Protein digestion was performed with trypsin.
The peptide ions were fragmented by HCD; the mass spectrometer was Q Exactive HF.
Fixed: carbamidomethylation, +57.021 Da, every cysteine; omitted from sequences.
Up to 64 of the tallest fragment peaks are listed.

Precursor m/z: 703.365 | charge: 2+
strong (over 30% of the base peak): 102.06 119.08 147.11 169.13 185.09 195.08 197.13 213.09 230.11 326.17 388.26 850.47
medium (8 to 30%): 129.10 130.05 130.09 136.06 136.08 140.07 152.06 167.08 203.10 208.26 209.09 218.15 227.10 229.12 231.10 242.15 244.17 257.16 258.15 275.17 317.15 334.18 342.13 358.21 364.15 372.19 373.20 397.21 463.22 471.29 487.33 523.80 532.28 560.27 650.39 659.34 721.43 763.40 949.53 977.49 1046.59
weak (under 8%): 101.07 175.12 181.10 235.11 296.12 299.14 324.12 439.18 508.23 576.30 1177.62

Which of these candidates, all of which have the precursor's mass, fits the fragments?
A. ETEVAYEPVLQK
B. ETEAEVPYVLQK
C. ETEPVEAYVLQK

C, namely ETEPVEAYVLQK. Ion matches (b and y): 7 for A, 8 for B and 11 for C.

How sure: secure, 99%
Ions assigned:
213.09 b2-18
102.06 a1
850.47 y7
388.26 y3
326.17 internal EPV
147.11 y1
1046.59 y9
275.17 y2
397.21 internal PVEA
560.27 internal PVEAY
129.10 y1-18
258.15 y2-17
487.33 y4
203.10 a2
721.43 y6
136.08 imm. Y
659.34 internal PVEAYV
364.15 internal EAY
650.39 y5
231.10 b2
342.13 b3-18
334.18 internal AYV
463.22 internal VEAY
523.80 y9^2+
130.09 y1-17
949.53 y8
257.16 y2-18
101.07 imm. Q
439.18 b4-18